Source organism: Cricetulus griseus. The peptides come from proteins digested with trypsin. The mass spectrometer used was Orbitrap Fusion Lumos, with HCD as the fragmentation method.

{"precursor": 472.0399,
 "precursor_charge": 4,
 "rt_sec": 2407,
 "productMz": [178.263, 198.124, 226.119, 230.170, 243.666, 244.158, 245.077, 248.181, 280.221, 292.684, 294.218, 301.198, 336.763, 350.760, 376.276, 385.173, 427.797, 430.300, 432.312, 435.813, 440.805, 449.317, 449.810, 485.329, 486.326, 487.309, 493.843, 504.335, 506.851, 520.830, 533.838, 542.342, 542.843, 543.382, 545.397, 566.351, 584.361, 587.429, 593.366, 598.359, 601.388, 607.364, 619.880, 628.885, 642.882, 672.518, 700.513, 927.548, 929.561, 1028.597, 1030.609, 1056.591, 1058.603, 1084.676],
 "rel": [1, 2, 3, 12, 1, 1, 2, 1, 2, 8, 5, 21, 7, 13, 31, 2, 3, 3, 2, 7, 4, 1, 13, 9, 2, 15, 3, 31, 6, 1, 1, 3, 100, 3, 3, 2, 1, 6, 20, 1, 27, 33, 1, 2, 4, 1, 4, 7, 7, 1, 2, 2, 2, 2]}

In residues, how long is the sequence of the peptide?
It contains 11 residues.

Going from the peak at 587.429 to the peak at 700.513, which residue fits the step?
The separation is 113.084, consistent with leucine or isoleucine (L/I) at residue mass 113.084.

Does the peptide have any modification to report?
The answer is yes: a TMT 6/10/11-plex tag on the N-terminus, a TMT 6/10/11-plex tag on K1 and a TMT 6/10/11-plex tag on K11.

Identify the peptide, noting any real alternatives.
[TMT6plex]-K[TMT6plex]LPTADEAPQK[TMT6plex]
Match confidence: firm

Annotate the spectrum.
198.12 int. PQ-CO, 226.12 int. PQ, 230.17 tag ion, 244.16 y2-NH3 2+, 245.08 int. DE, 292.68 y3-NH3 2+, 294.22 b1 2+, 301.20 y3 2+, 350.76 b2 2+, 376.28 y1, 385.17 int. PTAD, 440.81 b4-H2O 2+, 449.81 b4 2+, 485.33 b5 2+, 486.33 y2-H2O, 487.31 y2-NH3, 504.34 y2, 533.84 b6-H2O 2+, 542.84 b6 2+, 584.36 y3-NH3, 587.43 b1, 598.36 b7-H2O 2+, 601.39 y3, 607.36 b7 2+, 642.88 b8 2+, 672.52 a2, 700.51 b2, 1084.68 b6

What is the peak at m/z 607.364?
m/z 607.364 is identified as b7 2+, representing the first 7 residues (KLPTADE), charge 2+.

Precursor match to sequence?
Calculated m/z: 472.0395; error: +0.8 ppm.

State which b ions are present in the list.
b1, b2, b4, b5, b6, b7 and b8.

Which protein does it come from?
Fetuin-B-like protein (H671_4g12666, A0A061I2I4), residues 312 to 322; it is shared, with other genes numbering 2.